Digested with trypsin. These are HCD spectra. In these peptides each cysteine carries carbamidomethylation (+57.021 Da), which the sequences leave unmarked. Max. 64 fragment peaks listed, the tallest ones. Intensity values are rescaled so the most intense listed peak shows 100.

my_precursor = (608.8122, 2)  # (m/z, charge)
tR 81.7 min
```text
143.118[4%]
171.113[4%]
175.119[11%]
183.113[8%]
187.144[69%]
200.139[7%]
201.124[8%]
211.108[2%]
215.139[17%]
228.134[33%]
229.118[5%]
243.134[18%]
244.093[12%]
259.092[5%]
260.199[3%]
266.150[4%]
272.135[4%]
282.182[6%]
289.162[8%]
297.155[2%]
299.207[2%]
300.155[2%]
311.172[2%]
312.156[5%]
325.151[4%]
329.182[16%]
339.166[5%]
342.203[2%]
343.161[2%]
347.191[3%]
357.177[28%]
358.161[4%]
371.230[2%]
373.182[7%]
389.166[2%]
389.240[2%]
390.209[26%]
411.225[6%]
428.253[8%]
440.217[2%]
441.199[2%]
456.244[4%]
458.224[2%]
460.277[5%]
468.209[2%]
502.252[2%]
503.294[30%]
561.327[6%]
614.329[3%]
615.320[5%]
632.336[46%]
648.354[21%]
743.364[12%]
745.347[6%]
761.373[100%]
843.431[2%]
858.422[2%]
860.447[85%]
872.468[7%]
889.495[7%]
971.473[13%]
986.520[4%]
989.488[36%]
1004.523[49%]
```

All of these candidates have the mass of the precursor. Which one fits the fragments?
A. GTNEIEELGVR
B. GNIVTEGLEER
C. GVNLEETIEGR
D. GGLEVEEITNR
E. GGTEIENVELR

Pick D, GGLEVEEITNR.

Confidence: confident, 99%
Labelled peaks:
- 143.118: int(GL-CO)
- 171.113: int(GL)
- 175.119: y1
- 187.144: int(IT-CO)
- 200.139: a3
- 201.124: int(EV-CO)
- 211.108: int(EV-H2O)
- 215.139: int(IT)
- 228.134: b3
- 229.118: int(EV)
- 243.134: int(LE)
- 259.092: int(EE)
- 272.135: y2-NH3
- 289.162: y2
- 300.155: int(GLE)
- 329.182: a4
- 339.166: b4-H2O
- 342.203: int(LEV)
- 357.177: b4
- 358.161: int(EVE)
- 373.182: y3-NH3
- 390.209: y3
- 428.253: a5
- 456.244: b5
- 458.224: int(EITN)
- 503.294: y4
- 614.329: y5-H2O
- 632.336: y5
- 743.364: y6-H2O
- 761.373: y6
- 860.447: y7
- 971.473: y8-H2O
- 989.488: y8